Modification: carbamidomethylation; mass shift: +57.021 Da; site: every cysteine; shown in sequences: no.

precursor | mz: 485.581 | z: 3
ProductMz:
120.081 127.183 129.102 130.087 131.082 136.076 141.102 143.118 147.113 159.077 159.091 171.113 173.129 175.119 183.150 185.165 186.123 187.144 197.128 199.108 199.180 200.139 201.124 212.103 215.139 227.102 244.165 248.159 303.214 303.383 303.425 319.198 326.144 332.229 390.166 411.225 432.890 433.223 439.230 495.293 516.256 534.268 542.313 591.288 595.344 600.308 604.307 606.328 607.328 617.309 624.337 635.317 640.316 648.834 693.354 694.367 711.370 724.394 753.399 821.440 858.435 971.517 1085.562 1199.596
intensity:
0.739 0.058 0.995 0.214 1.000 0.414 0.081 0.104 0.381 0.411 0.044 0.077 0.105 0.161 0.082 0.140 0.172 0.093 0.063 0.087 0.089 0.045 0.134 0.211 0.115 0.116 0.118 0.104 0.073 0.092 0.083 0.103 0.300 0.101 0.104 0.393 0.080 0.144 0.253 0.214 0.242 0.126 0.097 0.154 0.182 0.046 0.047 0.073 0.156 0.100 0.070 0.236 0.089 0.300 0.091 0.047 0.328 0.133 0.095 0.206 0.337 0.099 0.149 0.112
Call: SAPNNLFSEYGKK, probability 99%
Mods: none
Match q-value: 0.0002
Neutral mass: 1453.721 Da
Residues the ladder does not order: S1-A2, G11-K12
What each peak is: y1 = 147.113, y3 = 332.229, y4 = 495.293, y5 = 624.337, y6 = 711.370, y7 = 858.435, y8 = 971.517, y9 = 1085.562, y10 = 1199.596, y10^2 = 600.308, y11^2 = 648.834, y11^3 = 432.890, b2 = 159.077, y1-H2O = 129.102, y1-NH3 = 130.087, y5-H2O = 606.328, y6-H2O = 693.354, y11-NH3^2 = 640.316, a2 = 131.082, int(GK) = 186.123, int(PN) = 212.103, int(PNN) = 326.144, int(PNNL) = 439.230, immonium F = 120.081, immonium Y = 136.076

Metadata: Digestion of the proteins employed trypsin. The data were collected using HCD fragmentation.